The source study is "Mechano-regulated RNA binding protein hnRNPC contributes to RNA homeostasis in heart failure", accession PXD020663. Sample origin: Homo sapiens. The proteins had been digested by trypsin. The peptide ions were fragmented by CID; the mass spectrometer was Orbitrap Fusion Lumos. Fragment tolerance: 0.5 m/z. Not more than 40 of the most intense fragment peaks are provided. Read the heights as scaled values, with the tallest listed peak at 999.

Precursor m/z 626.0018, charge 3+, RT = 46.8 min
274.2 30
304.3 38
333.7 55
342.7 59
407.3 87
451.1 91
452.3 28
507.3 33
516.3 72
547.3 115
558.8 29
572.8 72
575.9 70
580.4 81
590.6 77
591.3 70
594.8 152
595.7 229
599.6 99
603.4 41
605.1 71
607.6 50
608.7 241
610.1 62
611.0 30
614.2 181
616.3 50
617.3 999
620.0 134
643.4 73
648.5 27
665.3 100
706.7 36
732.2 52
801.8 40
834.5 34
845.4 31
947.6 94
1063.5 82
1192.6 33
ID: NK(+304.21)HESMISELEVR
Conf.: 0.99
Alternative assignments: none close
Modifications: a TMTpro tag on K2 | Formula: C73[13C]7H135N21[15N]2O26S | Theoretical neutral mass: 1874.9845 Da | Precursor mass error: -0.5 ppm | Bond coverage: 8 of 12 | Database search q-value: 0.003 | Protein: Myosin-11 (MYH11, P35749) | Location: 1030-1042 | Organism: Homo sapiens | Precursor neutral mass: 1874.984 Da | Stretches of unproven order: N1-K2, E9-E11, V12-R13
Ion assignments:
m/z 620.0: parent-18^3
m/z 547.3: b2
m/z 665.3: y11^2
m/z 451.1: b5^2
m/z 407.3: b4^2
m/z 1063.5: y9
m/z 572.8: b7^2
m/z 342.7: b3^2
m/z 732.2: y6
m/z 616.3: b8^2
m/z 801.8: b11^2
m/z 507.3: b6-18^2
m/z 1192.6: y10
m/z 845.4: y7
m/z 274.2: y2